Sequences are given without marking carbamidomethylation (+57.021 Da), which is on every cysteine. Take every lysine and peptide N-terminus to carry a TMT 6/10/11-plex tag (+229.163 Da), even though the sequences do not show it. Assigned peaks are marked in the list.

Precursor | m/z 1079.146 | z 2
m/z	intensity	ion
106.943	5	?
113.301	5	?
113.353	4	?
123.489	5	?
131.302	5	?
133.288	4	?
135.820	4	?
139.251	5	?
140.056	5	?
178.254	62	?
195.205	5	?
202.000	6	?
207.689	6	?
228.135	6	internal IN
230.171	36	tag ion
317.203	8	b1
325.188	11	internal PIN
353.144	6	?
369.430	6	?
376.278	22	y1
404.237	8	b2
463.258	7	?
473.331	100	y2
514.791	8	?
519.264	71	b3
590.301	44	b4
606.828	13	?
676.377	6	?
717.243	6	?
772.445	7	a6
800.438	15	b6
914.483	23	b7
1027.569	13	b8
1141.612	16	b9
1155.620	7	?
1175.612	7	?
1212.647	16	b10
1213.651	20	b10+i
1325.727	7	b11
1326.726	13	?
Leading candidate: SSDAPINLNALLFVPK 99%
Matched intensity: 68% | Backbone bonds with an ion: 12 of 15 | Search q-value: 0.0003 | Source protein: Chaperone protein HtpG (htpG, Q24VT7) | Neutral mass: 2156.277 Da | Specificity: one end was not made by the enzyme | Order taken from the database: P5-I6, L12-V14

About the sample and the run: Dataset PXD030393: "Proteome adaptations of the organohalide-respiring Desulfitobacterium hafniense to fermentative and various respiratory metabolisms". This one is from Desulfitobacterium hafniense DCB-2. Sample conditions: strain: DCB-2; material: cells; extract: OFF-Gel peptide fraction; fraction: 05. Protease used: trypsin. Instrument: Orbitrap Fusion Lumos; fragmentation: HCD.